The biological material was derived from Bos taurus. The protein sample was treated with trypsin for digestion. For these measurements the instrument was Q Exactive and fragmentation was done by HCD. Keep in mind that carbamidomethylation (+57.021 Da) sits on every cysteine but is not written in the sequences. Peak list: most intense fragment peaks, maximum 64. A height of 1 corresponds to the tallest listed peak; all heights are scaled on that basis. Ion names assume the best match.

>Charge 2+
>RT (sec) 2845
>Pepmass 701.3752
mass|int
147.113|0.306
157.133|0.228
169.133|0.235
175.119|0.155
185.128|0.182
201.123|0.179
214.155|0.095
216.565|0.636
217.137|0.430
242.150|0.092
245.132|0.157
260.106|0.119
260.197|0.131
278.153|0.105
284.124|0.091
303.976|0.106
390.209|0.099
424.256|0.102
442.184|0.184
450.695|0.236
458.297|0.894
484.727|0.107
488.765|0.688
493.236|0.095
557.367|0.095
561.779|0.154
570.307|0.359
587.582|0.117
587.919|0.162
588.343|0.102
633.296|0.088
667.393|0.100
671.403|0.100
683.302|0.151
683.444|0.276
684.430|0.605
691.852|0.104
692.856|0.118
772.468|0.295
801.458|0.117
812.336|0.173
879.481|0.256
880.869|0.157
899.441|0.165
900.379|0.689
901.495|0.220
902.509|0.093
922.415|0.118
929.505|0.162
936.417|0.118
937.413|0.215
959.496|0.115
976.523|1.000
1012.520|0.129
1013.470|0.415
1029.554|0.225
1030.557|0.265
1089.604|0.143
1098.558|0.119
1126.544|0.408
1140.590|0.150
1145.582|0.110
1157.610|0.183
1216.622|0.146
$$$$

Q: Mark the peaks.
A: 147.11 (y_1), 260.20 (y_2), 458.30 (y_4), 557.37 (y_5), 671.40 (y_6), 772.47 (y_7), 901.50 (y_8), 1029.55 (y_9), 1157.61 (y_10), 245.13 (b_2), 1012.52 (y_9-NH3), 1140.59 (y_10-NH3), 570.31 (y_10-H2O^2+), 217.14 (a_2), 692.86 (parent-NH3^2+), 1030.56 (y_9 13C)

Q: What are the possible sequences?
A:
#1 IMQQETNVPTLK [firm, 99%]

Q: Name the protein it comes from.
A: Nuclear FMR1 interacting protein 2 (NUFIP2, A0AAA9TDA2), residues 246 to 257.